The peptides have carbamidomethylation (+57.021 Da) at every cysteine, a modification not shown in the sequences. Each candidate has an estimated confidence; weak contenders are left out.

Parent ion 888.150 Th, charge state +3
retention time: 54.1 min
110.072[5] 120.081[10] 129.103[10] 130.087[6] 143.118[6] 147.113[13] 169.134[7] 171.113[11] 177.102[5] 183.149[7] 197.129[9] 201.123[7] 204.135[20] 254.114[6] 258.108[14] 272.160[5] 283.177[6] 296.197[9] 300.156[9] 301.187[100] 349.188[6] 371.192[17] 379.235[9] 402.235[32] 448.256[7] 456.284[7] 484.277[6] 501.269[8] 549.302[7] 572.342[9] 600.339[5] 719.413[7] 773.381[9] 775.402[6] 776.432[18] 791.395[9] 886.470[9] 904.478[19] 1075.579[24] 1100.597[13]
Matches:
* IGEALSYGLPVVTTSVGLEGFGLTPGK (almost certain)
PTMs: none
Calculated monoisotopic mass: 2661.4265 Da
Backbone bonds with an ion: 15 of 26
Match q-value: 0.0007
From protein: Glycosyl transferase family 1 (A1356_20730, A0AA91D9K3)
Residues: 158-184
Labelled peaks: 120.081 [imm F] | 129.103 [y1-H2O] | 130.087 [y1-NH3] | 143.118 [a2] | 147.113 [y1] | 169.134 [PV-CO internal] | 171.113 [b2] | 197.129 [PV internal] | 201.123 [LS internal] | 204.135 [y2] | 258.108 [GEA internal] | 272.160 [a3] | 283.177 [y3-H2O] | 296.197 [PVV internal] | 300.156 [b3] | 301.187 [y3] | 371.192 [b4] | 402.235 [y4] | 456.284 [a5] | 484.277 [b5] | 501.269 [y10-NH3^2] | 572.342 [y6] | 719.413 [y7] | 773.381 [b8-H2O] | 776.432 [y8] | 791.395 [b8] | 886.470 [b9-H2O] | 904.478 [b9] | 1075.579 [y11] | 1100.597 [b11]

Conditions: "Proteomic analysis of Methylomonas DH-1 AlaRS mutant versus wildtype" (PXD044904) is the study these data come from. Derived from Methylomonas sp. Cell lysate proteins (100 µg) in TEAB reduced with DTT, alkylated with IAA, trypsin-digested, desalted on Oasis HLB; nanoLC on PepMap C18 50 cm, 130 min gradient; Q Exactive Plus positive mode, data-dependent top 12. Peptides were produced with trypsin as the protease. The spectra come from Q Exactive Plus, and fragmentation was by HCD.